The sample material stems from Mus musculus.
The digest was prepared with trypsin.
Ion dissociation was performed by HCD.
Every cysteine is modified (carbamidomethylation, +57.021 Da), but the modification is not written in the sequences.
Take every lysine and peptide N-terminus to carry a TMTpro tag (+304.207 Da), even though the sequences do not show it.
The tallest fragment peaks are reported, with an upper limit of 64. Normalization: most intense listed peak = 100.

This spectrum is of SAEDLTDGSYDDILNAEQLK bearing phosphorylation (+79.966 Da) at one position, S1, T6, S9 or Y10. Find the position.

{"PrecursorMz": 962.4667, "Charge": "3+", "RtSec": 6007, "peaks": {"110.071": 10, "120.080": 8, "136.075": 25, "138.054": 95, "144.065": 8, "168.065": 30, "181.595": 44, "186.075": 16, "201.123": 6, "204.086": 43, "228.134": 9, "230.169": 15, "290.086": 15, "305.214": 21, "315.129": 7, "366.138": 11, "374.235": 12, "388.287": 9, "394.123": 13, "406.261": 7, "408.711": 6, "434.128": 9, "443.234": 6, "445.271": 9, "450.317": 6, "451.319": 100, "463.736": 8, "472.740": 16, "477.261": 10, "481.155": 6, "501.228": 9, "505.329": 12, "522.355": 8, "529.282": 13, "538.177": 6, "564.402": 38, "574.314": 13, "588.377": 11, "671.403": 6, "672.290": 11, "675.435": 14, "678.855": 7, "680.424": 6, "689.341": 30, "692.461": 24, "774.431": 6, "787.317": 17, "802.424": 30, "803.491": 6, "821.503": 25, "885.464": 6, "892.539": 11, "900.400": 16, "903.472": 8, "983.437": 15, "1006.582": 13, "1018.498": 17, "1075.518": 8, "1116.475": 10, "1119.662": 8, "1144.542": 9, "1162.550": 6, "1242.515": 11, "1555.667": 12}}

The modification is located at S1, i.e. S[+79.9663]AEDLTDGSYDDILNAEQLK. b3+ at 672.290, b4+ at 787.317 and b5+ at 900.400 can be matched with the modification on S1, but not with it on T6. The ion evidence from b3+ at 672.290, b4+ at 787.317 and b5+ at 900.400 matches a modified S1 and not a modification on S9. Putting the modification on S1 matches b3+ at 672.290, b4+ at 787.317 and b5+ at 900.400; putting it on Y10 does not.

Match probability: 99%
Peak annotations: 136.075 is immonium Y | 228.134 is internal-LN | 305.214 is cleaved tag | 315.129 is internal-NAE | 394.123 is internal-YDD | 445.271 is b2-H3PO4+ | 451.319 is y1+ | 481.155 is internal-SYDD | 564.402 is y2+ | 574.314 is b3-H3PO4+ | 672.290 is b3+ | 675.435 is y3-NH3+ | 689.341 is b4-H3PO4+ | 692.461 is y3+ | 787.317 is b4+ | 802.424 is b5-H3PO4+ | 803.491 is y4-H2O+ | 821.503 is y4+ | 885.464 is y13++ | 892.539 is y5+ | 900.400 is b5+ | 903.472 is b6-H3PO4+ | 983.437 is b6-H2O+ | 1006.582 is y6+ | 1018.498 is b7-H3PO4+ | 1075.518 is b8-H3PO4+ | 1116.475 is b7+ | 1119.662 is y7+ | 1162.550 is b9-H3PO4+ | 1242.515 is b9-H2O+ | 1555.667 is b12-H3PO4+